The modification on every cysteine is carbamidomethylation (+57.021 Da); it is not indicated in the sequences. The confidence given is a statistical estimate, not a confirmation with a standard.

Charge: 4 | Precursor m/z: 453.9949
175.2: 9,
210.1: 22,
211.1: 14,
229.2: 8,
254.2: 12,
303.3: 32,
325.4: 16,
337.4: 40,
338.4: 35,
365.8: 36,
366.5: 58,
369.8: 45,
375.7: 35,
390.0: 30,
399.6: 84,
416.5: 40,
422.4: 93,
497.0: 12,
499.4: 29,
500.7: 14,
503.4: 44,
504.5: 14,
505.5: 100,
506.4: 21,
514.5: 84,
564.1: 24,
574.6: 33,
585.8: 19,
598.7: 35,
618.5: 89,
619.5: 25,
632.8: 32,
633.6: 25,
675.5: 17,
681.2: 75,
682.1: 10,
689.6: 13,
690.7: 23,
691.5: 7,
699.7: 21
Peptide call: RPAQPHRPSPAS[+27.9949]SLQR (confidence 80%) or RPAQPHRPSPASS[+27.9949]LQR (confidence 10%)
Too few site-determining ions to place the modification firmly.
Protein match: SH3 and PX domain-containing protein 2A (SH3PXD2A, Q5TCZ1)
Location: 585-600
Observed mass: 1811.950 Da
What each peak is, taking the likeliest candidate:
175.2: 9 (y(1)),
210.1: 22 (n/a),
211.1: 14 (n/a),
229.2: 8 (n/a),
254.2: 12 (b(2)),
303.3: 32 (y(2)),
325.4: 16 (b(3)),
337.4: 40 (n/a),
338.4: 35 (n/a),
365.8: 36 (n/a),
366.5: 58 (n/a),
369.8: 45 (n/a),
375.7: 35 (n/a),
390.0: 30 (n/a),
399.6: 84 (b(11)(3+)),
416.5: 40 (y(3)),
422.4: 93 (n/a),
497.0: 12 (n/a),
499.4: 29 (n/a),
500.7: 14 (n/a),
503.4: 44 (y(4)),
504.5: 14 (y(4)+i),
505.5: 100 (n/a),
506.4: 21 (n/a),
514.5: 84 (b(9)(2+)),
564.1: 24 (y(10)(2+)),
574.6: 33 (n/a),
585.8: 19 (n/a),
598.7: 35 (b(11)(2+)),
618.5: 89 (y(5)),
619.5: 25 (y(5)+i),
632.8: 32 (y(11)(2+)),
633.6: 25 (n/a),
675.5: 17 (n/a),
681.2: 75 (y(12)(2+)),
682.1: 10 (n/a),
689.6: 13 (y(6)),
690.7: 23 (b(13)-H2O(2+)),
691.5: 7 (n/a),
699.7: 21 (b(13)(2+))

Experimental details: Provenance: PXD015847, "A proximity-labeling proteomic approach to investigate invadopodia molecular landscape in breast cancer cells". The sample was taken from Homo sapiens. Enzyme: trypsin. Spectrometer: LTQ Orbitrap Velos. The fragment scans are low resolution (about ±0.5 m/z).